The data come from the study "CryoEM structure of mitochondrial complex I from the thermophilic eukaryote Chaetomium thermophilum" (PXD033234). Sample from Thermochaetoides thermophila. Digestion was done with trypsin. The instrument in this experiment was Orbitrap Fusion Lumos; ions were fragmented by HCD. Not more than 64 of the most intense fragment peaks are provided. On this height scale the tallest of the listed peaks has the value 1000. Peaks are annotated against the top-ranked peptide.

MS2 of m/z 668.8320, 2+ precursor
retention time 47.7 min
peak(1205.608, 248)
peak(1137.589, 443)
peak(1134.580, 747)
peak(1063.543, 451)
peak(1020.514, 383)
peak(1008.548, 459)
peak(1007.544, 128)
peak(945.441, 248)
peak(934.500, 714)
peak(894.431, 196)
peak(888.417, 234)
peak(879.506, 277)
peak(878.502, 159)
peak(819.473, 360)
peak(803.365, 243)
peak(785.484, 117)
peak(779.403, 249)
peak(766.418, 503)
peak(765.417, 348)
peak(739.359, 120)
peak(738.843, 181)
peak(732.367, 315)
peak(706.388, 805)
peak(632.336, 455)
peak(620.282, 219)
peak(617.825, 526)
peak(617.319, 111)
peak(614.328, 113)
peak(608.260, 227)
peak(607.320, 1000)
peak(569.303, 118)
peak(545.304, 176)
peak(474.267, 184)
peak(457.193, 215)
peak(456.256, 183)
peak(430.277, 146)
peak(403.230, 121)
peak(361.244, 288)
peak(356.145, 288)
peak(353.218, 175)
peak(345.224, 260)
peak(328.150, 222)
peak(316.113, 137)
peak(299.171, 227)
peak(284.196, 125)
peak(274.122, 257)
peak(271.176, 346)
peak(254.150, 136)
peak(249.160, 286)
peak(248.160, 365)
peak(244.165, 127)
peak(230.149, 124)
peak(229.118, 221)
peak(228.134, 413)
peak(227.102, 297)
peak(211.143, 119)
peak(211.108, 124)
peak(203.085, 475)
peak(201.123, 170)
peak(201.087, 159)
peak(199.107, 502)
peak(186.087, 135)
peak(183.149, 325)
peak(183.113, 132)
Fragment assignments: 203.085 [b2]; 274.122 [b3]; 316.113 [int AED]; 403.230 [y3]; 607.320 [y5]; 706.388 [y6]; 819.473 [y7]; 934.500 [y8]; 1063.543 [y9]; 1134.580 [y10]; 1205.608 [y11]
Potential peptides:
  MAAEDLVGFLDR [0.99]
Modified residues: none
Monoisotopic mass: 1335.6493 Da
Error: +0.1 ppm
Intensity explained: 29%
Cleavages seen: 8 of 11
Organism: Chaetomium thermophilum
Order not shown by the fragments: G8-F9, L10-R12
Likely also present: RPSVEYPVC[+57.0215]MELLAAIR (3+, m/z 668.69): 430.277 [y4]; 569.303 [b5]; 732.367 [b6]; 785.484 [y7]